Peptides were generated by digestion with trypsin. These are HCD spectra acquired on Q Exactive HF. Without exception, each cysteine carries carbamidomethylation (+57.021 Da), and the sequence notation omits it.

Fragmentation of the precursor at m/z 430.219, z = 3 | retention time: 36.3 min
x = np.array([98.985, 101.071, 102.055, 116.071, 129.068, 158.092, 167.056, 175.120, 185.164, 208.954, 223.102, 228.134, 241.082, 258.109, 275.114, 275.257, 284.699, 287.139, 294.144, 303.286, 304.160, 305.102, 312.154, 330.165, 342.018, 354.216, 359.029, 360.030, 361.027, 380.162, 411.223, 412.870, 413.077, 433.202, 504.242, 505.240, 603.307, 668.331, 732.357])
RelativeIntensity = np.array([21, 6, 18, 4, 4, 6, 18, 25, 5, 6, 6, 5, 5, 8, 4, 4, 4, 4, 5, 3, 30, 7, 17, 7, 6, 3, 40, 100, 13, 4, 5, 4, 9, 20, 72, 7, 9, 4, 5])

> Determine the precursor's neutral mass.
1287.635 Da, the result of (m/z minus 1.00728) times 3.

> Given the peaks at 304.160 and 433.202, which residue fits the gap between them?
Spacing 129.042 -> glutamate (E), residue mass 129.043.

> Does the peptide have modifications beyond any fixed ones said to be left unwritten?
Nope.

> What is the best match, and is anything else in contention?
ESIVQEVAEER
Estimated confidence: confident, 99%
Alternative assignments: none

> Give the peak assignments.
101.071 (imm. Q); 102.055 (a1); 158.092 (y1-NH3); 175.120 (y1); 228.134 (int. VQ); 258.109 (int. QE); 304.160 (y2); 312.154 (b3-H2O); 330.165 (b3); 411.223 (b4-H2O); 433.202 (y3); 504.242 (y4); 603.307 (y5); 668.331 (b6-H2O); 732.357 (y6)

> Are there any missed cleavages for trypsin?
There are none.

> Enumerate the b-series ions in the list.
b3.

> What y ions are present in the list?
y1, y2, y3, y4, y5 and y6.

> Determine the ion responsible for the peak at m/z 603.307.
The ion y5 accounts for m/z 603.307: the last 5 residues (VAEER), charge 1+.